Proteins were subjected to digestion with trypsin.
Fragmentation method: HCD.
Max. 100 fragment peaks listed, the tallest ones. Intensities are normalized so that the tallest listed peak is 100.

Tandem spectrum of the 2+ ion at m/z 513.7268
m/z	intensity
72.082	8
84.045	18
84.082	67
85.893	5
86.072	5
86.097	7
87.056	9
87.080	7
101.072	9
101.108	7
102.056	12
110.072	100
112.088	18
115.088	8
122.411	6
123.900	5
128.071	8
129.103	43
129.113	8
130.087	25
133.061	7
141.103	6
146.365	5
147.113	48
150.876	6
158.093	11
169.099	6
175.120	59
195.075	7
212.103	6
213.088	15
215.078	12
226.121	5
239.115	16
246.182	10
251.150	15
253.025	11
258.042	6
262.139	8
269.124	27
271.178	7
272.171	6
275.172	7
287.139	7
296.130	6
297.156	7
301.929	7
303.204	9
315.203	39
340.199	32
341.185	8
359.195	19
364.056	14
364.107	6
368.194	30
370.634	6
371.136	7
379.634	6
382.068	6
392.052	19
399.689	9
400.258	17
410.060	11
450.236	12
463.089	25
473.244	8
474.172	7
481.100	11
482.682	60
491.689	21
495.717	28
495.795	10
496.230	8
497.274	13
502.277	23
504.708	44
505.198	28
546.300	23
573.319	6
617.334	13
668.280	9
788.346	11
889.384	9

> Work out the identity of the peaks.
147.113 = y1, 262.139 = y2, 359.195 = y3, 473.244 = y4, 788.346 = y7, 889.384 = y8, 239.115 = b2, 129.103 = y1-H2O, 130.087 = y1-NH3, 341.185 = y3-H2O, 84.045 = immonium E-H2O, 84.082 = immonium K-NH3, 87.056 = immonium N, 101.108 = immonium K, 102.056 = immonium E, 110.072 = immonium H

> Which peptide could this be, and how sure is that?
HTADENPDK [near certain]

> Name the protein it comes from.
Protein ECT2 (ECT2, Q9H8V3), residues 613 to 621.

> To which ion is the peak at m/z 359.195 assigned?
The peak at m/z 359.195 is assigned to y3, which represents the last 3 residues (PDK), charge 1+.